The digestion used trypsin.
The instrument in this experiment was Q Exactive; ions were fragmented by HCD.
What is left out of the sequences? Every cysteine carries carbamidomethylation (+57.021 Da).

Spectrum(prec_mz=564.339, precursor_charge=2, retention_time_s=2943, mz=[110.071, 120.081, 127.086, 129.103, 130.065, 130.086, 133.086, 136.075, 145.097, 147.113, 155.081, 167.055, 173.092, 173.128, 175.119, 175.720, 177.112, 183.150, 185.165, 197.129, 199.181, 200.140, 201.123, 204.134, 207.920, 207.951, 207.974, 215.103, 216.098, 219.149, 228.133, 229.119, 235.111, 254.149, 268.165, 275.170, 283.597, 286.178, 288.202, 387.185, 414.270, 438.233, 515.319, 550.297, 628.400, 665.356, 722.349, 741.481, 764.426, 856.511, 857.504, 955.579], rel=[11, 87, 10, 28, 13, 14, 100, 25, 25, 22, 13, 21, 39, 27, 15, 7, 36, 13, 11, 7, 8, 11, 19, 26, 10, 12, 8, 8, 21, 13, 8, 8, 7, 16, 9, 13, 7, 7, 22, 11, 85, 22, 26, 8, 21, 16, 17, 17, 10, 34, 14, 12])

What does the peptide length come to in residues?
11 residues long.

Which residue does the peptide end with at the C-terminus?
Residue: lysine (K).

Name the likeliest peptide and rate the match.
ATVDLLTPLGK
Conf.: 0.99

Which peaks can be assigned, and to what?
129.103 = y1-H2O | 130.086 = y1-NH3 | 145.097 = a2 | 147.113 = y1 | 155.081 = b2-H2O | 173.092 = b2 | 204.134 = y2 | 254.149 = b3-H2O | 268.165 = internal PLG | 387.185 = b4 | 414.270 = y4 | 515.319 = y5 | 628.400 = y6 | 741.481 = y7 | 856.511 = y8 | 955.579 = y9

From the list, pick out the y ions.
y1, y2, y4, y5, y6, y7, y8 and y9.